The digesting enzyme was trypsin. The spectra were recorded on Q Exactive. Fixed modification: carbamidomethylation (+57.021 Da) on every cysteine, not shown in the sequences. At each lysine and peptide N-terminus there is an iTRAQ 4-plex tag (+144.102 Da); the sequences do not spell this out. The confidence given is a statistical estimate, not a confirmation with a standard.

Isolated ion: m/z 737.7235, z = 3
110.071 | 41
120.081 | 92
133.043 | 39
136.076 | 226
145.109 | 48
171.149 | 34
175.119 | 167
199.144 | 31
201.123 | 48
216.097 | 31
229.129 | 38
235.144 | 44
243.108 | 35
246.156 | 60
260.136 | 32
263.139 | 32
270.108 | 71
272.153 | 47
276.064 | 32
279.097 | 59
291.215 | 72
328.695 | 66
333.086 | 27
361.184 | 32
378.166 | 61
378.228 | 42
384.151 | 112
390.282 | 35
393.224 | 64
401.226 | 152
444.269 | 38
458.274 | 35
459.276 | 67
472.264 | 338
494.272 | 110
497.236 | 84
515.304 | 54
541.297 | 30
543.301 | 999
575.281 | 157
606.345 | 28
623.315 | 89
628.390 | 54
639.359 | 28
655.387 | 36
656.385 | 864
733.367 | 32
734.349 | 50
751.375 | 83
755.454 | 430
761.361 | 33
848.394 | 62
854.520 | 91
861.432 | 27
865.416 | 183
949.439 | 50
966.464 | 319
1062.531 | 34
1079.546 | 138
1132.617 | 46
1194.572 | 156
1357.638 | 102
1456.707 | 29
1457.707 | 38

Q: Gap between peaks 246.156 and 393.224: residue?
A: Observed difference: 147.068. Matching residue: phenylalanine (F). Residue mass: 147.068.

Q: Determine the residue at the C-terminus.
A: R, arginine.

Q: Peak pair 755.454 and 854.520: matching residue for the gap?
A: The spacing comes out at 99.066. That corresponds to valine (V), residue mass 99.068.

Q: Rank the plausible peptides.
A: GAQAAIVVYDITNQETFAR (0.99)

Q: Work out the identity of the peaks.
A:
120.081  F immonium
136.076  Y immonium
145.109  cleaved tag
171.149  internal VV-CO
175.119  y1
199.144  internal VV
216.097  internal TN
229.129  y2-NH3
235.144  internal VY-CO
243.108  internal NQ
246.156  y2
263.139  internal VY
279.097  internal YD
378.166  internal VYD
393.224  y3
401.226  b3
444.269  a4
472.264  b4
494.272  y4
515.304  a5
543.301  b5
623.315  y5
628.390  a6
639.359  b6-NH3
656.385  b6
733.367  y6-H2O
734.349  y6-NH3
751.375  y6
755.454  b7
848.394  y7-NH3
854.520  b8
865.416  y7
949.439  y8-NH3
966.464  y8
1062.531  y9-NH3
1079.546  y9
1132.617  b10
1194.572  y10
1357.638  y11
1456.707  y12
1457.707  y12 13C

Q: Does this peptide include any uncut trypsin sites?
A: No missed cleavages.